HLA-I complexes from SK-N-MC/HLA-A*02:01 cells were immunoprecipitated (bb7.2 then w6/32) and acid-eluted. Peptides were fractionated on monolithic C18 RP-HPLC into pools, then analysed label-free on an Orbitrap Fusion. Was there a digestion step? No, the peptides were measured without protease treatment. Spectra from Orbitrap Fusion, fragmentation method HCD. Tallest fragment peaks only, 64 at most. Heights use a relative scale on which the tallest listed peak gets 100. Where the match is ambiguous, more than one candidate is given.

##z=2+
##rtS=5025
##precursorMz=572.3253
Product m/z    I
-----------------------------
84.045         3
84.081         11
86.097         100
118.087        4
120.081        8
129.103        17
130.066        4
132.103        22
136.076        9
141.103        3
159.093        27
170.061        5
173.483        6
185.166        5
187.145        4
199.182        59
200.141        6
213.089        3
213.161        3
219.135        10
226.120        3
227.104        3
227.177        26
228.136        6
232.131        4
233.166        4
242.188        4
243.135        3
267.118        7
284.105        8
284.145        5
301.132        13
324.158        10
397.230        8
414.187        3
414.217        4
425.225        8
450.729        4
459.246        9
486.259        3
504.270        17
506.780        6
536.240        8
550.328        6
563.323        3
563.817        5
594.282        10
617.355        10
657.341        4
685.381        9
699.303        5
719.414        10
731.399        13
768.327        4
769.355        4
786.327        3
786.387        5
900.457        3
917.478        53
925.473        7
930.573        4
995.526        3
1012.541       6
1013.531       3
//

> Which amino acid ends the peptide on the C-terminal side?
Leucine or isoleucine, i.e. L/I.

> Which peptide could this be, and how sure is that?
LIWNIKDEL
Conf.: firm

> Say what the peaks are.
mz,ion
132.103,y1
504.270,y4
617.355,y5
731.399,y6
917.478,y7
459.246,y7²⁺
227.177,b2
506.780,b8²⁺
243.135,y2-H2O
486.259,y4-H2O
900.457,y7-NH3
450.729,y7-NH3²⁺
1013.531,y8-NH3
995.526,b8-NH3
199.182,a2
563.323,p-H2O²⁺
563.817,p-NH3²⁺
200.141,internal NI-CO
228.136,internal NI
242.188,internal IK
301.132,internal WN
414.217,internal IWN
84.045,imm(E-H2O)
84.081,imm(K-NH3)
86.097,imm(L/I)
159.093,imm(W)